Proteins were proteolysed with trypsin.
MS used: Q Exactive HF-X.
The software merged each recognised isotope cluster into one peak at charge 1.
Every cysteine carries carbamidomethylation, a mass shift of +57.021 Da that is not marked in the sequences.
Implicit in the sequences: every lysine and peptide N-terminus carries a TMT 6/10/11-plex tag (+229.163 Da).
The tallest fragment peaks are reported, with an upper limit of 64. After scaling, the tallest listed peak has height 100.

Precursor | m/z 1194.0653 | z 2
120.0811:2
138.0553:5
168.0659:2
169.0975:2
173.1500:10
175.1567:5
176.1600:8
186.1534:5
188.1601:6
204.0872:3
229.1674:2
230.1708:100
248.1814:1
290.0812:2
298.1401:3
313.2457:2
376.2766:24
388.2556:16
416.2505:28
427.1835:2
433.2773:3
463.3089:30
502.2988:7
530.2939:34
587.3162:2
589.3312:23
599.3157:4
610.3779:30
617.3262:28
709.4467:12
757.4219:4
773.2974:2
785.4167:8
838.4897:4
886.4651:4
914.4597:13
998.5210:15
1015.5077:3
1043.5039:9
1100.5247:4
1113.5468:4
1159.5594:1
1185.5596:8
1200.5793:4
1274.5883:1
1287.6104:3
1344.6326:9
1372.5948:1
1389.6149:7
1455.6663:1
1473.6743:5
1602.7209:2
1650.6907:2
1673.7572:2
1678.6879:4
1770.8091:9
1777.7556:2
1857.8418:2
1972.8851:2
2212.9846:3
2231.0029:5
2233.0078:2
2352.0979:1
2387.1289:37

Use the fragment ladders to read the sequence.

Precursor m/z 1194.0653 at 2+ works out to 2386.116 Da neutral mass.

Stepping through the y ions from the C-terminus, beginning from water plus a proton (19.018):
y1 376.2766: +357.2588 = K(+229.16)
y2 463.3089: +87.0323 = S
y3 610.3779: +147.0690 = F
y4 709.4467: +99.0688 = V
y5 838.4897: +129.0430 = E
y6 998.5210: +160.0313 = C(+57.02)
y7 1113.5468: +115.0258 = D
y8 1200.5793: +87.0325 = S
y9 1287.6104: +87.0311 = S
y10 1344.6326: +57.0222 = G
y11 1473.6743: +129.0417 = E
y12 1602.7209: +129.0466 = E
y13 1673.7572: +71.0363 = A
y14 1770.8091: +97.0519 = P
y15 1857.8418: +87.0327 = S
Beyond the last y ion, up to the whole peptide (MH+): 529.28 = a gap that could be H + Y, or N + W, after taking off the terminal +229.16

b ladder, read from the N-terminal end, beginning with a proton (1.007):
b1 416.2505: +415.2432 = W with the terminal +229.16
b2 530.2939: +114.0434 = N
b3 617.3262: +87.0323 = S
b5 785.4167: +168.0905 = a gap that could be A + P
b6 914.4597: +129.0430 = E
b7 1043.5039: +129.0442 = E
b8 1100.5247: +57.0208 = G
b10 1274.5883: +174.0636 = maybe S + S
b11 1389.6149: +115.0266 = D
b13 1678.6879: +289.0730 = a gap that could be C(+57.02) + E
b14 1777.7556: +99.0677 = V
Last b ion to MH+ minus water: 591.36 = an unresolved gap

Answer: the peptide is WNSPAEEGSSDCEVFSK, with calculated mass 2386.115 Da.

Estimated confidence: high, 99%
Fragment ions: Imm-F at 120.0811, PA internal at 169.0975, cleaved tag at 230.1708, CE internal at 290.0812, PAE internal at 298.1401, y1 at 376.2766, a1 at 388.2556, b1 at 416.2505, PAEE internal at 427.1835, y2 at 463.3089, a2 at 502.2988, b2 at 530.2939, a3 at 589.3312, b3-H2O at 599.3157, y3 at 610.3779, b3 at 617.3262, y4 at 709.4467, a5 at 757.4219, b5 at 785.4167, y5 at 838.4897, a6 at 886.4651, b6 at 914.4597, y6 at 998.5210, a7 at 1015.5077, b7 at 1043.5039, b8 at 1100.5247, y7 at 1113.5468, p-NH3++ at 1185.5596, y8 at 1200.5793, b10 at 1274.5883, y9 at 1287.6104, y10 at 1344.6326, b11-NH3 at 1372.5948, b11 at 1389.6149, y11-H2O at 1455.6663, y11 at 1473.6743, y12 at 1602.7209, a13 at 1650.6907, y13 at 1673.7572, b13 at 1678.6879, y14 at 1770.8091, b14 at 1777.7556, y15 at 1857.8418, p at 2387.1289